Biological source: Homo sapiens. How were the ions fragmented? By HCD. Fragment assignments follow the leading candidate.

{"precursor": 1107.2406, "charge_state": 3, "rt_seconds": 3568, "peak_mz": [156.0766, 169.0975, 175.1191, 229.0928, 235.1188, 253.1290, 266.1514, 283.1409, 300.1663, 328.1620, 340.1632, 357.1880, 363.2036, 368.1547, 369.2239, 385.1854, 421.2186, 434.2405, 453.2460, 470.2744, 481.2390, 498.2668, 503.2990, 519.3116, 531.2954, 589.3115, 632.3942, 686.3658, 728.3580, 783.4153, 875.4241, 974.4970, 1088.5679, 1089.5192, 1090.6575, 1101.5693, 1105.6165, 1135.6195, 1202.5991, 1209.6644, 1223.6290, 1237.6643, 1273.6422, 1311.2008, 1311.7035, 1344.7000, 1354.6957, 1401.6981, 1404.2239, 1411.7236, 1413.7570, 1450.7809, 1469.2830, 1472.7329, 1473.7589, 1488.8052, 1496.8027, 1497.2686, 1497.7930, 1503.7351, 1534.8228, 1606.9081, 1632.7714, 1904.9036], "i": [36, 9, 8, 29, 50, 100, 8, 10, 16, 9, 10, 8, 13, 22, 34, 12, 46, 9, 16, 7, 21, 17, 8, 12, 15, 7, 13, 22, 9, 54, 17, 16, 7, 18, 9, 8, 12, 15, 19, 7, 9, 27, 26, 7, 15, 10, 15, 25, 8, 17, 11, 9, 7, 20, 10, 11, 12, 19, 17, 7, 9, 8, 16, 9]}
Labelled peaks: 156.08 = y1 +H | 253.13 = y2 +P | 421.22 = y4 +PA | 589.31 = y6 +PA | 686.37 = y7 +P | 783.42 = y8 +P | 1223.63 = y12 | 1135.62 = y22²⁺ | 1237.66 = y24²⁺ +GF | 1311.20 = y25²⁺ +F | 1354.70 = y26²⁺ +S | 1411.72 = y27²⁺ +N | 1496.80 = y29²⁺ +GI | 229.09 = b3 +GGN | 328.16 = b4 +V | 385.19 = b5 +G | 498.27 = b6 +I | 235.12 = y2-H2O | 368.15 = b5-NH3 | 481.24 = b6-NH3 | 1089.52 = b12-H2O | 1088.57 = b22-H2O²⁺ | 300.17 = a4 | 357.19 = a5 | 470.27 = a6 | 1101.57 = precursor-NH3³⁺ | 169.10 = int(PA) | 266.15 = int(PPA) | 363.20 = int(PPPA) | 434.24 = int(PPAPA) | 531.30 = int(PPPAPA) | 1311.70 = y25²⁺+i
Peptide call: GGNVGINSFGFGGSNVHIILRPNTQPPPAPAPH, probable
PTMs: none
Calculated monoisotopic mass: 3318.7010 Da
Explained intensity: 61%
Backbone bonds with an ion: 15 of 32
Precursor neutral mass: 3318.700 Da